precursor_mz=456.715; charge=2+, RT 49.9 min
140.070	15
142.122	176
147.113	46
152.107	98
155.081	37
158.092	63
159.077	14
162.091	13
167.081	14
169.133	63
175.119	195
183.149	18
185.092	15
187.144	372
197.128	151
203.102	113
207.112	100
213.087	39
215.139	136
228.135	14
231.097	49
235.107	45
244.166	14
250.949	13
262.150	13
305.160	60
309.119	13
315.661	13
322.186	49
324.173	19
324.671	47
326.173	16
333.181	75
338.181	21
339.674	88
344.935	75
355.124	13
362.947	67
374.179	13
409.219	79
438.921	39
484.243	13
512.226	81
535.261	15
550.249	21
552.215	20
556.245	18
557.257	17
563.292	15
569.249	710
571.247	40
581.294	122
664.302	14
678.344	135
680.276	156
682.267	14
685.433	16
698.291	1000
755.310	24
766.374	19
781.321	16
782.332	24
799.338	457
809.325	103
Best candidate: LTEGCSFR [firm, 99%]
Elemental formula: C38H61N11O13S
Explained intensity: 70%
Cleavages seen: 7 of 7
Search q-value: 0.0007
Observed mass: 911.415 Da
Residues whose order the peaks leave open: none
Fragment assignments:
158.092  y1-NH3+
175.119  y1+
187.144  a2+
197.128  b2-H2O+
203.102  TE-CO internal
207.112  SF-CO internal
213.087  TE-H2O internal
215.139  b2+
231.097  TE internal
235.107  SF internal
305.160  y2-NH3+
322.186  y2+
326.173  b3-H2O+
409.219  y3+
512.226  y4+
569.249  y5+
680.276  y6-H2O+
698.291  y6+
781.321  y7-H2O+
799.338  y7+

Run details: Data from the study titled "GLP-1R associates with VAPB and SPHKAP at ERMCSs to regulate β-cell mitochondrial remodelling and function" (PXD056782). Sample species: Rattus norvegicus. Sample details: material: beta cell line (insulinoma cells); extract: anti-FLAG co-immunoprecipitate, on-bead tryptic digest. Digestion was done with trypsin. Spectra from Q Exactive, fragmentation method HCD.